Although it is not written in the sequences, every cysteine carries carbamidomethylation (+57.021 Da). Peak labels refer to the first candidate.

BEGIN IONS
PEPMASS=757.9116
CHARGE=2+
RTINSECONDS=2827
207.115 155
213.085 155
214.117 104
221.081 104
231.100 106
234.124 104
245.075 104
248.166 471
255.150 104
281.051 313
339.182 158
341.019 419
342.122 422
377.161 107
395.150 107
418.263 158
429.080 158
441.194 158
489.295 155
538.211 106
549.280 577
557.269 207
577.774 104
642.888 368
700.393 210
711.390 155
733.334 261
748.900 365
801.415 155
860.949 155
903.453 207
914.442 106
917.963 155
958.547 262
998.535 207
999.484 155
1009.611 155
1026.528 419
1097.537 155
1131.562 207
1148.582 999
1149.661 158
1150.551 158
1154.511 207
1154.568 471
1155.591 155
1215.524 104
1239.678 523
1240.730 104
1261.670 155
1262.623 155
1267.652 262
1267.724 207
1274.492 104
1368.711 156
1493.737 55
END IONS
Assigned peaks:
418.263	y4
489.295	y5
958.547	y10
642.888	y13++
700.393	y14++
557.269	b5
1026.528	b10
1097.537	b11
549.280	b11++
1154.568	b12
1267.652	b13
1368.711	b14
1267.724	y13-NH3
748.900	precursor-H2O++
Proposed peptide: DDGIRPGTTLAGLTK (confidence 0.99)
Formula: C64H111N19O23 | Calculated monoisotopic mass: 1513.8100 Da | Matched intensity: 32% | Cleavages seen: 8 of 14 | Residues the ladder does not order: G3-R5, P6-L10

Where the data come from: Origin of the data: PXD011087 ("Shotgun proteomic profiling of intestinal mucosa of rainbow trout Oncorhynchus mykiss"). The sample material stems from Oncorhynchus mykiss. Recorded for this sample: material: posterior intestinal mucosa; treatment: Yersinia ruckeri biotype 1 (CSF007-82) bath exposure; time: 3 days post exposure; extract: FASP tryptic digest. The protease here was trypsin. For these measurements the instrument was TripleTOF 5600.